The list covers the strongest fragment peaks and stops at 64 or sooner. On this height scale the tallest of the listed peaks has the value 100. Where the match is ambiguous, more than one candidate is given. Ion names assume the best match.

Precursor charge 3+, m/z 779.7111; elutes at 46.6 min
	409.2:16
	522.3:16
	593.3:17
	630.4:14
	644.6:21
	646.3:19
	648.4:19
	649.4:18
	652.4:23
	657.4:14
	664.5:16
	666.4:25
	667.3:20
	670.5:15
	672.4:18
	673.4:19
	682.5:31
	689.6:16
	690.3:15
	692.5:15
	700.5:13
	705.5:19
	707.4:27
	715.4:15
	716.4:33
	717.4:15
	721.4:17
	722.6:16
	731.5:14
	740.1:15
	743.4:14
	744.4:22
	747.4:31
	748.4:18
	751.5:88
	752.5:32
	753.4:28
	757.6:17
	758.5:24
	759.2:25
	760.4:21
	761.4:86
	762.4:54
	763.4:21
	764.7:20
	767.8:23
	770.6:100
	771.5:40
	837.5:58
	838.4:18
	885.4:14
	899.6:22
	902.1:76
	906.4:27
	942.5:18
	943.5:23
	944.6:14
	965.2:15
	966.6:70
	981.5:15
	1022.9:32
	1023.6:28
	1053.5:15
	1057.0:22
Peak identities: y3+ at 409.2, y4+ at 522.3, y5+ at 593.3, b5-H2O+ at 646.3, y11++ at 652.4, y17+++ at 682.5, y12++ or b11++ at 716.4, y6+ at 721.4, y14++ at 837.5, y15++ at 902.1, y8+ or b7+ at 906.4, b16++ at 965.2, y16++ at 966.6, y17++ at 1022.9, y9+ at 1053.5
Rank 1: EYLEEIEQHLM[+15.9949]GQQALFSR
Confidence in the match: confident, 99%
Other contenders: none close
Modifications: oxidation on M11 | Elemental formula: C102H157N27O34S | Calculated mass: 2336.1107 Da | Precursor error: +0.3 ppm | Neutral mass: 2336.111 Da | Order not shown by the fragments: E1-Y2, I6-Q8, H9-L10, M11-Q13, F17-R19

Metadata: Conditions of this sample: run type: standard; material: synthetic tryptic peptide pool. Run on Orbitrap Fusion ETD, fragmented with CID. Fragments were measured at unit resolution, so match them within 0.5 m/z. Material: synthetic peptides.